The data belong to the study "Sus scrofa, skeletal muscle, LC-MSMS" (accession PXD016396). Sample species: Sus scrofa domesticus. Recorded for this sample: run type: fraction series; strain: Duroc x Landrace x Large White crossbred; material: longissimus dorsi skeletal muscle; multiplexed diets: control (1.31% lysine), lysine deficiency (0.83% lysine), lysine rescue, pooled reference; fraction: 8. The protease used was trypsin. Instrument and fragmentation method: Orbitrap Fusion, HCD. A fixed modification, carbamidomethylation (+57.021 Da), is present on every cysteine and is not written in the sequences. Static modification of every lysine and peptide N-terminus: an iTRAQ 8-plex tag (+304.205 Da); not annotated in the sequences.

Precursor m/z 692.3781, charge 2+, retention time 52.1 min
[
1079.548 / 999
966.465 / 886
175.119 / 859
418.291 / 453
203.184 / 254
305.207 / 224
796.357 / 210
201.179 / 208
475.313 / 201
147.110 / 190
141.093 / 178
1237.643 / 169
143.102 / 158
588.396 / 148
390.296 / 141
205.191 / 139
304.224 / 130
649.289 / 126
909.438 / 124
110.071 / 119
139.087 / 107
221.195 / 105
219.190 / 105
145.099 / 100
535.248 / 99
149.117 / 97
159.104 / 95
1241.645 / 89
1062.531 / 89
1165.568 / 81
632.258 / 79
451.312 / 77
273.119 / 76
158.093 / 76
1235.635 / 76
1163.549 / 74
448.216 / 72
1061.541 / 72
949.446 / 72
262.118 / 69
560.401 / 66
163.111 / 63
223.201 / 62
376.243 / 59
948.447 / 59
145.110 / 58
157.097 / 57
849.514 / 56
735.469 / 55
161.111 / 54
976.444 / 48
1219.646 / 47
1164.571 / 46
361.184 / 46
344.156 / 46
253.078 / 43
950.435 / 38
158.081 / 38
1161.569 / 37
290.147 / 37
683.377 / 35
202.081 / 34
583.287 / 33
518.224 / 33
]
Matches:
* IGLFNSSADR	0.99
Elemental formula: C53[13C]7H98N17[15N]O19 | Monoisotopic mass: 1382.7461 Da | Error: -3.2 ppm | Matched intensity: 47% | Bond coverage: 9 of 9 | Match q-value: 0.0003 | Precursor neutral mass: 1382.742 Da | Residues the ladder does not order: none
Peak annotations: y1 (175.119), y2 (290.147), y3 (361.184), y4 (448.216), y5 (535.248), y6 (649.289), y7 (796.357), y8 (909.438), y9 (966.465), b1 (418.291), b2 (475.313), b3 (588.396), b4 (735.469), b5 (849.514), y1-NH3 (158.093), y2-NH3 (273.119), y3-NH3 (344.156), y5-NH3 (518.224), y6-NH3 (632.258), y9-H2O (948.447), y9-NH3 (949.446), a1 (390.296), a3 (560.401), parent-H2O^2 (683.377), int. NS (202.081), int. FN (262.118)